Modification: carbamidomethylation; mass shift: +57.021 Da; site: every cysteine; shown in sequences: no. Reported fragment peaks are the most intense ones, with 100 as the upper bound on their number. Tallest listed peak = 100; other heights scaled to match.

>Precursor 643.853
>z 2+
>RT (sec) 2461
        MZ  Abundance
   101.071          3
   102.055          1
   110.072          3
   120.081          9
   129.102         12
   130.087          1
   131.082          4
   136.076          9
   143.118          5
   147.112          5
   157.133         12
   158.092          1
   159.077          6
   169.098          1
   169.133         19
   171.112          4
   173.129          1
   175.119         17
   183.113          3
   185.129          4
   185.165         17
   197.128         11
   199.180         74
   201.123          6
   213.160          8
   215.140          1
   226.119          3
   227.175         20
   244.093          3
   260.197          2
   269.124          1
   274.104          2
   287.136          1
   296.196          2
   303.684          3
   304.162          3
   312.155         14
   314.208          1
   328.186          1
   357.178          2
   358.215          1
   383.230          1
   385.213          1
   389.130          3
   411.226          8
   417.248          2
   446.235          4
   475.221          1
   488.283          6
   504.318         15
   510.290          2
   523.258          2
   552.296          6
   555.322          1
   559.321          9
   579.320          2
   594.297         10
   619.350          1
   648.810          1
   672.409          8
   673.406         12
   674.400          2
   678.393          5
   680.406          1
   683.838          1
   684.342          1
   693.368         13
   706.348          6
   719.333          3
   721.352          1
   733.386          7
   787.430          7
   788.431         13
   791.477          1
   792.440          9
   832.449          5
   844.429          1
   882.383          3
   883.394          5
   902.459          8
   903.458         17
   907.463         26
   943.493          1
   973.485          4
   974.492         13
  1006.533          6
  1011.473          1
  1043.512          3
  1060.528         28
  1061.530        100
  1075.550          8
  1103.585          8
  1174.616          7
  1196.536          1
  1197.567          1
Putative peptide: IISADDLAAIER
Assignment confidence: confident
Modifications: none
Chemical formula: C55H95N15O20
Bonds covered: 10 of 11
Order taken from the database: none
Annotated peaks:
m/z 102.055: immonium E
m/z 158.092: y1-NH3
m/z 175.119: y1
m/z 199.180: a2
m/z 227.175: b2
m/z 274.104: int. SAD
m/z 287.136: y2-NH3
m/z 296.196: b3-H2O
m/z 304.162: y2
m/z 314.208: b3
m/z 385.213: y7-H2O²⁺
m/z 389.130: int. SADD
m/z 417.248: y3
m/z 488.283: y4
m/z 559.321: y5
m/z 672.409: y6
m/z 787.430: y7
m/z 902.459: y8
m/z 1043.512: y10-NH3
m/z 1060.528: y10

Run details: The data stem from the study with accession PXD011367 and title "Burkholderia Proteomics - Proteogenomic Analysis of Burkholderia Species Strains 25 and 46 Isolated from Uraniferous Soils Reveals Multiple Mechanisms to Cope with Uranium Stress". Source organism: Burkholderia sp. H5.7(2011). Sample details: strain: SRS-46; genome: SAMN08567954; material: cells; treatment: uranyl nitrate; dose: 1000 µM uranium; time: 1 day; medium: 4 M medium with 0.04% yeast extract. The protease used was trypsin. Spectra from Q Exactive.